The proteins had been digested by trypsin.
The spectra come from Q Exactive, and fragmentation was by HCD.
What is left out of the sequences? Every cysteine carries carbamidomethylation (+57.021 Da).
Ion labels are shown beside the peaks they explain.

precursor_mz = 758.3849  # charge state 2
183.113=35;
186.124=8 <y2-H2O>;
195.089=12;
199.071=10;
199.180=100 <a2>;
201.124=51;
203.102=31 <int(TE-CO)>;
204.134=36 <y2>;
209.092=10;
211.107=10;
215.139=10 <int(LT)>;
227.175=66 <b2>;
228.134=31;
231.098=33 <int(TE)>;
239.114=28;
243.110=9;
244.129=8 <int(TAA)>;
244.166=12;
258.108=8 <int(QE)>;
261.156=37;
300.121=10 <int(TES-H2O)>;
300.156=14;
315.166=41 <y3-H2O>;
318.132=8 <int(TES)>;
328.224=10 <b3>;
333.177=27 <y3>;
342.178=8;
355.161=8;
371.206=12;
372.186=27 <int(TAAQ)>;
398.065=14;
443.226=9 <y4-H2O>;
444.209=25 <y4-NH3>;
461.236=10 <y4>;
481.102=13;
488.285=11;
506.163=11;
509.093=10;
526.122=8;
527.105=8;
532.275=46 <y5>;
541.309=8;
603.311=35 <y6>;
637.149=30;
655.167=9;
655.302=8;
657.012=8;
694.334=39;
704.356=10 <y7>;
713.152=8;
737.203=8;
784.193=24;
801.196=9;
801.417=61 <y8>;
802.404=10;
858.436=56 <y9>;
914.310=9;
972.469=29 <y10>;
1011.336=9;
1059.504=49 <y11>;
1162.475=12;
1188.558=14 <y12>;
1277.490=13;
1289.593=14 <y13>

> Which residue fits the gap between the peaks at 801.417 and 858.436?
The gap is 57.019, which matches glycine (G), residue mass 57.021.

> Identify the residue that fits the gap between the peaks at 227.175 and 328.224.
The two peaks differ by 101.049; this matches threonine (T), residue mass 101.048.

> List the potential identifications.
LLTESNGPTAAQEGK
Confidence: almost certain, 99%